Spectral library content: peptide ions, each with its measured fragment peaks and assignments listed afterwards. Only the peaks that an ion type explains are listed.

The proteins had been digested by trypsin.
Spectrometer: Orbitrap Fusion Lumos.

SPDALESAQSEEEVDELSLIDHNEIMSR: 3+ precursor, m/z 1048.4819
102.054 / 7 immonium E, 157.097 / 22 a2
185.092 / 20 b2, 200.102 / 13 internal AQ
213.087 / 21 internal PD, 217.083 / 12 internal ES
243.133 / 9 internal LE, 262.149 / 14 y2
282.109 / 24 b3-H2O, 284.125 / 38 internal PDA
300.118 / 59 b3, 343.161 / 19 a4
371.156 / 70 b4, 393.192 / 23 y3
456.244 / 19 a5, 484.242 / 21 b5
506.277 / 12 y4, 635.320 / 13 y5
749.356 / 18 y6, 886.418 / 100 y7
1001.449 / 84 y8, 1114.537 / 41 y9
1213.556 / 12 y21-H2O 2+, 1227.603 / 22 y10
1314.633 / 43 y11, 1427.733 / 15 y12
2245.025 / 30 y19
Estimated confidence: 99%